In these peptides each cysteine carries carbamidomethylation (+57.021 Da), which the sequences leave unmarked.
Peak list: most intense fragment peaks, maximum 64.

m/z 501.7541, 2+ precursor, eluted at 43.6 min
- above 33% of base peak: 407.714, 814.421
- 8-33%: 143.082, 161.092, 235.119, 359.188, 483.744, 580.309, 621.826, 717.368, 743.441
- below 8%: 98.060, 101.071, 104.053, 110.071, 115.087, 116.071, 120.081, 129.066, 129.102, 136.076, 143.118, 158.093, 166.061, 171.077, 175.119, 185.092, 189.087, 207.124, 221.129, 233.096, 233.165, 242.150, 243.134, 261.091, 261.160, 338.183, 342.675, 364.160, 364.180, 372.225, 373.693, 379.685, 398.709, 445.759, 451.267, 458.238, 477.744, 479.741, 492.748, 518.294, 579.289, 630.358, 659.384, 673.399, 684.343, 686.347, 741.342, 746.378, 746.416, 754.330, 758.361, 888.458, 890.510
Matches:
  STPHELYR - 99%
PTMs: none
Precursor mass error: +0.6 ppm
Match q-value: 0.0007
Observed mass: 1001.494 Da
Order taken from the database: none
Peak annotations:
110.071,Imm-H
136.076,Imm-Y
158.093,y1-17
161.092,a2
171.077,b2-18
175.119,y1
189.087,b2
207.124,internal PH-28
235.119,internal PH
243.134,internal EL
338.183,y2
359.188,y5^2+
364.160,internal PHE
398.709,y6-18^2+
407.714,y6^2+
451.267,y3
458.238,y7^2+
492.748,precursor-18^2+
580.309,y4
717.368,y5
814.421,y6

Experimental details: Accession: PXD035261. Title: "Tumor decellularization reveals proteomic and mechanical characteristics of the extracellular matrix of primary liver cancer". Organism(s): Homo sapiens. Digest: trypsin. The measurements used Orbitrap Fusion Lumos as the mass spectrometer and HCD for fragmentation.